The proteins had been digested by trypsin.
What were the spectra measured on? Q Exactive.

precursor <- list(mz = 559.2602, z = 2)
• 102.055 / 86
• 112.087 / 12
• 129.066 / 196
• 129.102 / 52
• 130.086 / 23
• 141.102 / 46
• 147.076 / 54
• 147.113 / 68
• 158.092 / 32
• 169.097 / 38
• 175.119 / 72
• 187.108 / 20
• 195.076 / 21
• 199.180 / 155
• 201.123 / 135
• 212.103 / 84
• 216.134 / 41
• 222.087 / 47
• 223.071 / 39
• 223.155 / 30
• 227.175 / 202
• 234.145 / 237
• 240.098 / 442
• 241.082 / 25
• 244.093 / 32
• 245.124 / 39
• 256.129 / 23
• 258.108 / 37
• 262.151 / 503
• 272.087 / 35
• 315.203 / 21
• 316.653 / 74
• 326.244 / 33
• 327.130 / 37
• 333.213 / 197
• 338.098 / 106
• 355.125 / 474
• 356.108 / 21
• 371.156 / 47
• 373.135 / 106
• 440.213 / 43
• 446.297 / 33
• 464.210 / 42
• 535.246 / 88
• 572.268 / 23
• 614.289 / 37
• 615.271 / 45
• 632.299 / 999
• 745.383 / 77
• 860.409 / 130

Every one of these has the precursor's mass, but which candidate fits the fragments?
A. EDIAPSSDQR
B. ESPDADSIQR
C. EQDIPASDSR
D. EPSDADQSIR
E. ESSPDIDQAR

C (EQDIPASDSR). The counts of b and y ions that match are 1 for A, 1 for B, 10 for C, 1 for D and 1 for E.

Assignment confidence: near certain
Fragment annotation:
102.055: a(1)
112.087: immonium R-NH3
141.102: internal-PA-CO
158.092: y(1)-NH3
169.097: internal-PA
175.119: y(1)
240.098: b(2)-H2O
241.082: b(2)-NH3
244.093: internal-QD
245.124: y(2)-NH3
256.129: internal-PAS
258.108: b(2)
262.151: y(2)
316.653: y(6)²⁺
355.125: b(3)-H2O
356.108: b(3)-NH3
371.156: internal-PASD
373.135: b(3)
464.210: y(4)
535.246: y(5)
614.289: y(6)-H2O
615.271: y(6)-NH3
632.299: y(6)
745.383: y(7)
860.409: y(8)